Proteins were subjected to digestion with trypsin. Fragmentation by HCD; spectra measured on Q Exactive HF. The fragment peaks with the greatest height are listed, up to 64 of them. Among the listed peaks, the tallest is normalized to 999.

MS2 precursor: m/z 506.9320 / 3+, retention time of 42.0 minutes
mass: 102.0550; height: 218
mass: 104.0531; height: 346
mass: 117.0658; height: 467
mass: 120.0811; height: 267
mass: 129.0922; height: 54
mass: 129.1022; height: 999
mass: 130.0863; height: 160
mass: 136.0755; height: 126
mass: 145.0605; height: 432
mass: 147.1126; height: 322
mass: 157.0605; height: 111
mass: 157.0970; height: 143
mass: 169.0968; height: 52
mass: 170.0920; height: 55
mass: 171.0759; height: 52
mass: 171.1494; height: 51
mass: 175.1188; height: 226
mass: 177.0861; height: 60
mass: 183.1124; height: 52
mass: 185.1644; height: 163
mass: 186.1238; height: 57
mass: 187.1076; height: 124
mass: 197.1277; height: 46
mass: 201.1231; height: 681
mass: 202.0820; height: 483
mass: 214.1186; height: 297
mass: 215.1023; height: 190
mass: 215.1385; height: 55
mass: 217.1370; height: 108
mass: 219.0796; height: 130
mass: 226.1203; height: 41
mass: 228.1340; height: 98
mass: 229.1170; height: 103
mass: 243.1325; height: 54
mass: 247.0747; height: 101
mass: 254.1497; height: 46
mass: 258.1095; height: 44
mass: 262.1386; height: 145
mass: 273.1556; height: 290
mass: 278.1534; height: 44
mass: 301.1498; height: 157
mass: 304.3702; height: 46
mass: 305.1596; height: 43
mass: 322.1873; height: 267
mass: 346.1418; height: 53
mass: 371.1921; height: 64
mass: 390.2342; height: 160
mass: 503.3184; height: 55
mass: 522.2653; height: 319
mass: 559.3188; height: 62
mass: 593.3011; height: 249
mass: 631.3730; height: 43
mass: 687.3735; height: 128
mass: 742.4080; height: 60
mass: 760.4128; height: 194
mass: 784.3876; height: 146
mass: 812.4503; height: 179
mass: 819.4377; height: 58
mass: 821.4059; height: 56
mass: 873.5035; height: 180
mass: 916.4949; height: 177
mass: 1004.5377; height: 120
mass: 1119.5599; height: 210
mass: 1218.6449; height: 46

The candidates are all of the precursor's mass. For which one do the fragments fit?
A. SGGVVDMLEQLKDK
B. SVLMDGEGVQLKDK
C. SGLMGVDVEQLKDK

A fits best.

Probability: 0.99
Fragment assignments:
  147.1126 y1
  262.1386 y2
  390.2342 y3
  503.3184 y4
  631.3730 y5
  760.4128 y6
  873.5035 y7
  1004.5377 y8
  1119.5599 y9
  1218.6449 y10
  145.0605 b2
  202.0820 b3
  301.1498 b4
  129.1022 y1-18
  130.0863 y1-17
  187.1076 y3-17^2+
  742.4080 y6-18
  117.0658 a2
  273.1556 a4
  214.1186 int(GGV)
  346.1418 int(VDM)
  371.1921 int(LEQ)
  102.0550 immonium E
  104.0531 immonium M